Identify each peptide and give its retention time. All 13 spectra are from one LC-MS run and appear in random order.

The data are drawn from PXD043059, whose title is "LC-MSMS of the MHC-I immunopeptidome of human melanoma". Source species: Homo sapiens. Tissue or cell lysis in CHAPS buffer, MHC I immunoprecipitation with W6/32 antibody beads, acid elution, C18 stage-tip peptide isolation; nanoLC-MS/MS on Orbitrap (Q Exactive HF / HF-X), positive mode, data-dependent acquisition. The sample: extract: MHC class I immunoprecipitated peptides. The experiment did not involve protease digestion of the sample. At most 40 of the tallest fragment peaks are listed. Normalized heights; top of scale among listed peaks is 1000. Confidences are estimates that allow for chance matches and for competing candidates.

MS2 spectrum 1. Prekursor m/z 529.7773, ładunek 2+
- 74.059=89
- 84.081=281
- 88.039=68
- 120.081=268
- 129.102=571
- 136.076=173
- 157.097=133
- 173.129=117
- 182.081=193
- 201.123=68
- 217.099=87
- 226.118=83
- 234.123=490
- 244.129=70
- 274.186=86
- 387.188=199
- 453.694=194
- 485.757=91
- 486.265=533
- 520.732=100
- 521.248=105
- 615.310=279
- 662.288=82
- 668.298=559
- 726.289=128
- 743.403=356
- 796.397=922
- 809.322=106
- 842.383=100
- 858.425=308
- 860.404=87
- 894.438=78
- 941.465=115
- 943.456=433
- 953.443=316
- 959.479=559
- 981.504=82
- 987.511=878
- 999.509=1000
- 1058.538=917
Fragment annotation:
parent: 1058.538
y8: 959.479
y4: 486.265
y6: 743.403
y7: 858.425
imm. K-NH3: 84.081
y5: 615.310
a2: 173.129
b8: 941.465
imm. T: 74.059
y2: 274.186
imm. D: 88.039
b2: 201.123
Putative peptide: VTDKEPDRV
ID confidence: secure, 99%
Eluted at 25.6 min

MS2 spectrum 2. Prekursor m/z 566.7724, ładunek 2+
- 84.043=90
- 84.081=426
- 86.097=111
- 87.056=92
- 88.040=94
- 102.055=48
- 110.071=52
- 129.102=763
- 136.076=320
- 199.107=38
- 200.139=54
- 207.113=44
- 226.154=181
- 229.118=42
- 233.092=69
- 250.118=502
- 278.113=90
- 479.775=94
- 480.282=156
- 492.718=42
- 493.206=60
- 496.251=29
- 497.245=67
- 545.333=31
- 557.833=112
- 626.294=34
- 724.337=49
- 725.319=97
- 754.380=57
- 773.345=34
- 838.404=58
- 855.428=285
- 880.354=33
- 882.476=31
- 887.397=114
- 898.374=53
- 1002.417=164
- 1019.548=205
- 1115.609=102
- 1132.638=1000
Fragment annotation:
a2: 250.118
imm. K-NH3: 84.081
imm. Y: 136.076
y7: 855.428
b7: 887.397
imm. L/I: 86.097
a1: 87.056
imm. E-H2O: 84.043
b2: 278.113
y4: 497.245
y7-NH3: 838.404
y6: 754.380
imm. H: 110.071
imm. E: 102.055
y2-NH3: 229.118
y5: 626.294
internal TKEH: 496.251
Putative peptide: NYTKEHNNL
ID confidence: secure, 99%
Eluted at 24.4 min

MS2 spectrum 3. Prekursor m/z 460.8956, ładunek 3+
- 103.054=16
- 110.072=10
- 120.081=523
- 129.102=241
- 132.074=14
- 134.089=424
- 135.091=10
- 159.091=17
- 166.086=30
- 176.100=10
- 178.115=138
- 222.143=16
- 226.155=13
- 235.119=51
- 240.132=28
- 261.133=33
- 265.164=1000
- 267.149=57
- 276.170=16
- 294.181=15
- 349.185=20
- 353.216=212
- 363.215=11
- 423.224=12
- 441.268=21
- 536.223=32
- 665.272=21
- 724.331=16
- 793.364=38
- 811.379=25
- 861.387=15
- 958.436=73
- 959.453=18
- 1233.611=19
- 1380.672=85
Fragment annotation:
imm. F: 120.081
parent: 1380.672
y7: 958.436
a2: 267.149
internal PHWDEK: 793.364
internal PHWD: 536.223
y1: 166.086
internal PHWDE: 665.272
y9: 1233.611
imm. W: 159.091
y2-H2O: 276.170
y5: 724.331
y6: 861.387
y2: 294.181
y3: 423.224
internal KPH: 363.215
imm. H: 110.072
Putative peptide: FFKPHWDEKF
ID confidence: secure, 99%
Eluted at 68.1 min

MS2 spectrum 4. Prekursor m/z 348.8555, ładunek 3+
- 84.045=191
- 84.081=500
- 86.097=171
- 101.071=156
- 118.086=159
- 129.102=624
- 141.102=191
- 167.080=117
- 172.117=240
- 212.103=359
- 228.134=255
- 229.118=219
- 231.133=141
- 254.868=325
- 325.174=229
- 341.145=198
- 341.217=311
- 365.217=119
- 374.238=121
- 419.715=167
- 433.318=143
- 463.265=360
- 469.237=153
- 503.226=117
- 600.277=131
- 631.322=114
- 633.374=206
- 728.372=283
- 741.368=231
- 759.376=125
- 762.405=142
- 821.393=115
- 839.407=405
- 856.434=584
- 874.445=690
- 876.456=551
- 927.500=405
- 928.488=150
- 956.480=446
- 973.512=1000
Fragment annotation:
y8: 973.512
y7: 876.456
imm. K-NH3: 84.081
y8-NH3: 956.480
internal PNEKMK: 728.372
y2-H2O: 228.134
y8³⁺: 325.174
y2-NH3: 229.118
y5: 633.374
internal PNE: 341.145
imm. E-H2O: 84.045
a2: 141.102
y1: 118.086
imm. Q: 101.071
internal PNEK: 469.237
internal PNEKM: 600.277
y3: 374.238
internal NEKM: 503.226
Putative peptide: APNEKMKQV
ID confidence: secure, 99%
Eluted at 24.9 min

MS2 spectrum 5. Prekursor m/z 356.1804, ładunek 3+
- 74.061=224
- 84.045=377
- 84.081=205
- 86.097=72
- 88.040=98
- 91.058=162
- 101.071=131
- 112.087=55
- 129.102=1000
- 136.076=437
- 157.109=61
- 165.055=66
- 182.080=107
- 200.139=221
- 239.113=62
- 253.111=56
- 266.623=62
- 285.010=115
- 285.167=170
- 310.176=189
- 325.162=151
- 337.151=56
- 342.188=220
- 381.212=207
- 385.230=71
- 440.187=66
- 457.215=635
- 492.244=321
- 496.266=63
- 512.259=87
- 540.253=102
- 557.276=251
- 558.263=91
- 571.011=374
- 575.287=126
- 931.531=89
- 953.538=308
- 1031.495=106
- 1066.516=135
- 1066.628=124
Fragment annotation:
b4: 457.215
imm. Y: 136.076
imm. Q-NH3: 84.045
y4-NH3: 492.244
imm. T: 74.061
b3: 342.188
y3: 381.212
imm. K-NH3: 84.081
y2: 310.176
b2: 285.167
b3-NH3: 325.162
imm. Q: 101.071
y1: 182.080
b5-H2O: 540.253
imm. D: 88.040
b5: 558.263
b4-NH3: 440.187
imm. R-NH3: 112.087
Putative peptide: RQGDTQAKY
ID confidence: secure, 99%
Eluted at 17.7 min

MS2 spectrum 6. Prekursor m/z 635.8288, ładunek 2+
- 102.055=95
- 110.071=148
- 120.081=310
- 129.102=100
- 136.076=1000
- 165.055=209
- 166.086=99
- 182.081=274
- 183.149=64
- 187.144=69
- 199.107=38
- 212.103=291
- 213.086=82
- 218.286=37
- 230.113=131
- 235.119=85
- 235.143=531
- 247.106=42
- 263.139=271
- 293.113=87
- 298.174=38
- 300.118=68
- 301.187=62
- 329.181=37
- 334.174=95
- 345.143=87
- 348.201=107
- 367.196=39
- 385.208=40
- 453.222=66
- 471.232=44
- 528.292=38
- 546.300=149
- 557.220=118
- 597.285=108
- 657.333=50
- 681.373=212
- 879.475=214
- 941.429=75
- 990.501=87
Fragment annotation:
imm. Y: 136.076
a2: 235.143
imm. F: 120.081
b2: 263.139
y8: 879.475
y6: 681.373
internal PTPIH: 546.300
imm. H: 110.071
internal PIH: 348.201
y1: 166.086
imm. E: 102.055
y3: 334.174
y9-H2O: 990.501
internal YE: 293.113
internal HP: 235.119
y4-H2O: 453.222
y4: 471.232
internal PT: 199.107
Putative peptide: VYEPTPIHPAF
ID confidence: secure, 99%
Eluted at 77.5 min

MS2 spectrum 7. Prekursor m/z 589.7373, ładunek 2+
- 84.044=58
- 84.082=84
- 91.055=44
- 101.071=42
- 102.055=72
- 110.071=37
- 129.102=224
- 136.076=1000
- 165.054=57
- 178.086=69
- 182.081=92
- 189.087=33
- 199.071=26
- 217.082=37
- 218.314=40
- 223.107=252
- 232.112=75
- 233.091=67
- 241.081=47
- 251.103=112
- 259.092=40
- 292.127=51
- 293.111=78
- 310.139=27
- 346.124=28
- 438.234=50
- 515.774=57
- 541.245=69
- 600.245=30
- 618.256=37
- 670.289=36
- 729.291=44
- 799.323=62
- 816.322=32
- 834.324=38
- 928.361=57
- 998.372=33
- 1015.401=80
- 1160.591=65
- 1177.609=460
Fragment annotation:
imm. Y: 136.076
a2: 223.107
b2: 251.103
y1: 182.081
imm. K-NH3: 84.082
y8: 1015.401
y2-NH3: 293.111
internal CK: 232.112
imm. E: 102.055
y4: 541.245
b2-H2O: 233.091
y6: 799.323
imm. E-H2O: 84.044
y7: 928.361
y2-H2O: 292.127
y3: 438.234
internal EE-H2O: 241.081
imm. Q: 101.071
internal EE: 259.092
internal SE: 217.082
y5: 670.289
internal SE-CO: 189.087
y8-NH3: 998.372
internal SEE: 346.124
y2: 310.139
internal SE-H2O: 199.071
Putative peptide: YSEEECKQY
ID confidence: secure, 99%
Eluted at 36.4 min

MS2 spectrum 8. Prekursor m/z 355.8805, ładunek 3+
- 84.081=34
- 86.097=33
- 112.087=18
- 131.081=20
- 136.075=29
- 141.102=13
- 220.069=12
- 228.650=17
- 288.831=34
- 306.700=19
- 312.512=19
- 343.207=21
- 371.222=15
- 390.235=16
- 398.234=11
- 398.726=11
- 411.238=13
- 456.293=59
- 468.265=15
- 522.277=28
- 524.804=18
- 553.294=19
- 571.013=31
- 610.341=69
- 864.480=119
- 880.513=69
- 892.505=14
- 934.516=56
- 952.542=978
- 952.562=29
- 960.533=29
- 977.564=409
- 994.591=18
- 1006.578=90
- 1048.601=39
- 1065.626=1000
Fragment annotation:
parent: 1065.626
y8-NH3: 977.564
y7-NH3: 880.513
b5: 610.341
y4: 456.293
imm. L/I: 86.097
y5²⁺: 306.700
y8: 994.591
imm. R-NH3: 112.087
y4²⁺: 228.650
y6²⁺: 371.222
a2: 141.102
Putative peptide: APRERPARL
ID confidence: secure, 99%
Eluted at 23.5 min

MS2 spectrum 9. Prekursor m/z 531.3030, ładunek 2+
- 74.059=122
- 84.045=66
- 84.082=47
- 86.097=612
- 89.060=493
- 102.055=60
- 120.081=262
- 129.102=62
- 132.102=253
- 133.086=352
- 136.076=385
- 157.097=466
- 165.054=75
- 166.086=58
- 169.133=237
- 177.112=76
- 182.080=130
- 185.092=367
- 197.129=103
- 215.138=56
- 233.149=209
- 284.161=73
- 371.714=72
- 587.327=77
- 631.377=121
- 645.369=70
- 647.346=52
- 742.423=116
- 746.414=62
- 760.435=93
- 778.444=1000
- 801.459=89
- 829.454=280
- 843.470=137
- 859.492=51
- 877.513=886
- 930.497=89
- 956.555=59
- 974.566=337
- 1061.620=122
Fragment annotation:
y6: 778.444
y7: 877.513
imm. L/I: 86.097
a2: 157.097
b2: 185.092
y8: 974.566
b7: 829.454
imm. F: 120.081
y1: 132.102
internal PV-CO: 169.133
y2: 233.149
imm. T: 74.059
y5: 631.377
internal PVFRLE: 742.423
internal PV: 197.129
y6-H2O: 760.435
b8: 930.497
a7: 801.459
b5: 587.327
b3: 284.161
imm. E-H2O: 84.045
imm. E: 102.055
y8-H2O: 956.555
y2-H2O: 215.138
Putative peptide: SPVFRLETL
ID confidence: secure, 99%
Eluted at 85.7 min

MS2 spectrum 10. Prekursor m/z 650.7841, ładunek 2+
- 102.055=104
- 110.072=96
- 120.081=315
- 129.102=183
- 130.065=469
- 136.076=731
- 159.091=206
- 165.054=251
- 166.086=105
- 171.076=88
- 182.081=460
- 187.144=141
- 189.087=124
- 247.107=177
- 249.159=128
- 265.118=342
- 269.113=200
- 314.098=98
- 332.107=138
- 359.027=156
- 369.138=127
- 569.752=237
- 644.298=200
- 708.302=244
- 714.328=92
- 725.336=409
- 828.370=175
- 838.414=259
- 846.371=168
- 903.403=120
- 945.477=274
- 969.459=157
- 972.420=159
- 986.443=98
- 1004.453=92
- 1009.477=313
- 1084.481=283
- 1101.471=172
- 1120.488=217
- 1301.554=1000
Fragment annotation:
imm. Y: 136.076
y1: 182.081
y5: 725.336
y8: 1084.481
y6: 838.414
y5-NH3: 708.302
imm. W: 159.091
y2: 269.113
b7-H2O: 828.370
b9-H2O: 1101.471
b7: 846.371
y7: 969.459
b3: 332.107
a2: 189.087
a1: 102.055
b3-H2O: 314.098
b6-H2O: 714.328
Putative peptide: ESDMIRNWSY
ID confidence: secure, 99%
Eluted at 72.4 min

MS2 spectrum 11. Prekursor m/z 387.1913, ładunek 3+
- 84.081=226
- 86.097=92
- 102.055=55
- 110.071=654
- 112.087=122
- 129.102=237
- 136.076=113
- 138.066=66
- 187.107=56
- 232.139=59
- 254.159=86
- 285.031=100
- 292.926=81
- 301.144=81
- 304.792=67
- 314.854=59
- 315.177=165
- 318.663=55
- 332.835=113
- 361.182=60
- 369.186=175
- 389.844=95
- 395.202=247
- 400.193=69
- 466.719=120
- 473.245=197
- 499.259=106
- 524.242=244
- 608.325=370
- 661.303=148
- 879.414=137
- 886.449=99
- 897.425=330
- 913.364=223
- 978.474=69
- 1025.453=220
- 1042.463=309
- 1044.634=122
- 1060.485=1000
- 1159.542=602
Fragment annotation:
y8: 1060.485
imm. H: 110.071
y8-H2O: 1042.463
y3: 395.202
y4: 524.242
y5: 661.303
imm. R-NH3: 112.087
y7²⁺: 466.719
imm. Y: 136.076
b4: 499.259
internal QRD: 400.193
b8: 978.474
b5²⁺: 318.663
imm. E: 102.055
Putative peptide: VQRDHEGRY
ID confidence: secure, 99%
Eluted at 15.5 min

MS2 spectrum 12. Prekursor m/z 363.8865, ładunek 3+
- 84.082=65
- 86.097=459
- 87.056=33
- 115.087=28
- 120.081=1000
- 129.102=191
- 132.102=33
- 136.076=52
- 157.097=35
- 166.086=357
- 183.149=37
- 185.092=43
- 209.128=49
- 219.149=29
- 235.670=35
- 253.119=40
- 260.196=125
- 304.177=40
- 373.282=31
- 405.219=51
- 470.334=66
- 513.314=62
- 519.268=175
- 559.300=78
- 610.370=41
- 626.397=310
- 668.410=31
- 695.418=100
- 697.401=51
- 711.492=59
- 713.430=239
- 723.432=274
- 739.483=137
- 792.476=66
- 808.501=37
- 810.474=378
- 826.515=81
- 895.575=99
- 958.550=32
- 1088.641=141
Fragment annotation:
imm. F: 120.081
imm. L/I: 86.097
b4: 519.268
y2: 260.196
y4: 470.334
imm. K-NH3: 84.082
b3: 405.219
b2: 304.177
y4²⁺: 235.670
imm. N: 87.056
y1: 132.102
b8: 958.550
y3: 373.282
Putative peptide: RFTNTPLKL
ID confidence: secure, 99%
Eluted at 62.1 min

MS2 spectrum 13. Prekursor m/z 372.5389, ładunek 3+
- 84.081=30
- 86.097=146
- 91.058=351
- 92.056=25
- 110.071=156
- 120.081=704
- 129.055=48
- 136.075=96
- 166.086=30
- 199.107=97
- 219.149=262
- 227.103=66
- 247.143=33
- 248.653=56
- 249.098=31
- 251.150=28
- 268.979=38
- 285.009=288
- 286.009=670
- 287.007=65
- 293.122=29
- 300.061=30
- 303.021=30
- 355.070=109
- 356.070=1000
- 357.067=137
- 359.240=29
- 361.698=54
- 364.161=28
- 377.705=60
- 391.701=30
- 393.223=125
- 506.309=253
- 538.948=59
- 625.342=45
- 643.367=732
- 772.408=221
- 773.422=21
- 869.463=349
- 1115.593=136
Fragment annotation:
y5: 643.367
imm. F: 120.081
y7: 869.463
a2: 219.149
y4: 506.309
y6: 772.408
imm. H: 110.071
imm. L/I: 86.097
parent: 1115.593
y3: 393.223
internal PE-CO: 199.107
internal PE: 227.103
y6-H2O²⁺: 377.705
b2: 247.143
y1: 166.086
internal HL: 251.150
internal PEH: 364.161
Putative peptide: VFPEHLARF
ID confidence: secure, 99%
Eluted at 67.4 min